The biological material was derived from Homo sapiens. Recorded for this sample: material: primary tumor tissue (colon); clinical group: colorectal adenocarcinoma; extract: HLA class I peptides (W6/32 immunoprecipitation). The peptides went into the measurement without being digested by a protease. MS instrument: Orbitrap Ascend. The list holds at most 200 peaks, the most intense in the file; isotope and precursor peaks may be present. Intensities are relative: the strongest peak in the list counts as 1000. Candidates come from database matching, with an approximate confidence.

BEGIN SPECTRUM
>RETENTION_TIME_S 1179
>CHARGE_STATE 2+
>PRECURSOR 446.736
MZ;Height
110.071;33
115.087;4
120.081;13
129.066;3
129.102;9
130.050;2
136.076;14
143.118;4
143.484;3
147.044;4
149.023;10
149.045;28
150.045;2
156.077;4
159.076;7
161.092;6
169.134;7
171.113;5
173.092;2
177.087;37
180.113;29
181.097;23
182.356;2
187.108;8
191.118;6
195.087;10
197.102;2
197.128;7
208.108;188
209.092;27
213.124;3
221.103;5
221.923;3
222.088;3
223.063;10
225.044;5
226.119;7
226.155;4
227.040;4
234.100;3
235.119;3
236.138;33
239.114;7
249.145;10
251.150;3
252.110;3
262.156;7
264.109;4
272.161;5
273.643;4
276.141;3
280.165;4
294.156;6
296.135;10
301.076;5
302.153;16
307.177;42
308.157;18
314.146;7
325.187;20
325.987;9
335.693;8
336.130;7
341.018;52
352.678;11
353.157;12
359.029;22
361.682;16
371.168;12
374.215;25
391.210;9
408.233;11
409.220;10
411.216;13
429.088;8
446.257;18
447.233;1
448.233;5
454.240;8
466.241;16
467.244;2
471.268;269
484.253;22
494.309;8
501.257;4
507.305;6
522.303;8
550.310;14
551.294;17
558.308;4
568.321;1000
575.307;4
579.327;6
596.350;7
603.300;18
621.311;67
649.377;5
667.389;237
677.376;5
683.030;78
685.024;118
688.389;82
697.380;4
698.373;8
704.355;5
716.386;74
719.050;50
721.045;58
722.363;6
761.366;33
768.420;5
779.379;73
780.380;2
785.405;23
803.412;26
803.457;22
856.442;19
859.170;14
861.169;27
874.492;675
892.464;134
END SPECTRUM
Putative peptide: LGTHLGHSA (90%)
Modified residues: none | Formula: C38H61N13O12 | Monoisotopic mass: 891.4563 Da | Explained intensity: 19% | Cleavages seen: 8 of 8 | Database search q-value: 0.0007 | Residues the ladder does not order: none
Assignments: imm H = 110.071, a2 = 143.118, y2-H2O = 159.076, b2 = 171.113, y2 = 177.087, b3 = 272.161, y3-H2O = 296.135, y6-H2O²⁺ = 302.153, y3 = 314.146, y7-H2O²⁺ = 352.678, y4-H2O = 353.157, y7²⁺ = 361.682, y4 = 371.168, b4-H2O = 391.210, b4 = 409.220, y5-H2O = 466.241, y5-H2O isotope = 467.244, y5 = 484.253, a5 = 494.309, b5 = 522.303, b6 = 579.327, y6-H2O = 603.300, y6 = 621.311, a7 = 688.389, b7-H2O = 698.373, y7-H2O = 704.355, b7 = 716.386, y7 = 722.363, y8-H2O = 761.366, y8 = 779.379, y8 isotope = 780.380, b8-H2O = 785.405, b8 = 803.412, p = 892.464
Probable second peptide in the scan: QPVPPGRAA, 2+, precursor 446.75. Ions: y2 = 161.092, b2 = 226.119, b3 = 325.187, y4 = 374.215, y5 = 471.268, y6 = 568.321, y7 = 667.389, b8 = 803.457